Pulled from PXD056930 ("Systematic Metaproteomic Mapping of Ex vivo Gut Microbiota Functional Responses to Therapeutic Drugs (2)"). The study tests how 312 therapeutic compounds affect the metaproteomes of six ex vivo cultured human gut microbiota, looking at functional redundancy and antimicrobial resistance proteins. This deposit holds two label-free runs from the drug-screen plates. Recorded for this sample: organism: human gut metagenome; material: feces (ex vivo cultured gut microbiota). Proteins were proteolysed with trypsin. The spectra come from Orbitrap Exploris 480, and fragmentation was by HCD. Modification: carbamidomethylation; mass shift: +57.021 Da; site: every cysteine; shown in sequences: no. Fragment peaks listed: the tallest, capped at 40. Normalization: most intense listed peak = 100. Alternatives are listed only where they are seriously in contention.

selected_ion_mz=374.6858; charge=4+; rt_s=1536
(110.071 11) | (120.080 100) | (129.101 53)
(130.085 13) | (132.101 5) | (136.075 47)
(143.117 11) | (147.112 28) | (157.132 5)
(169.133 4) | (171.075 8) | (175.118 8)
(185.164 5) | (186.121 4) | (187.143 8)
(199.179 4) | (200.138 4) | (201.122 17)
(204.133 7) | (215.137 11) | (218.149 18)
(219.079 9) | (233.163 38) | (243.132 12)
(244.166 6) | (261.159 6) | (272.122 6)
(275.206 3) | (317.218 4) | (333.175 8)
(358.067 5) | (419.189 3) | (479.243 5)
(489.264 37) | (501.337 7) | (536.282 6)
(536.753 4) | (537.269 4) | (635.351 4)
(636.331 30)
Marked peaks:
y1 +K: 147.112
y2 +K: 275.206
y8^2: 479.243
y9^2 +D: 536.753
b2 +FL: 261.159
y1-H2O: 129.101
y1-NH3: 130.085
a2: 233.163
Imm-H: 110.071
Imm-F: 120.080
Imm-Y: 136.075
Possible identities:
#1 FLYDGPHDEFKK [90%]
Modifications: none
Elemental formula: C71H98N16O20
Theoretical neutral mass: 1494.7143 Da
Precursor mass error: -0.2 ppm
Neutral mass: 1494.714 Da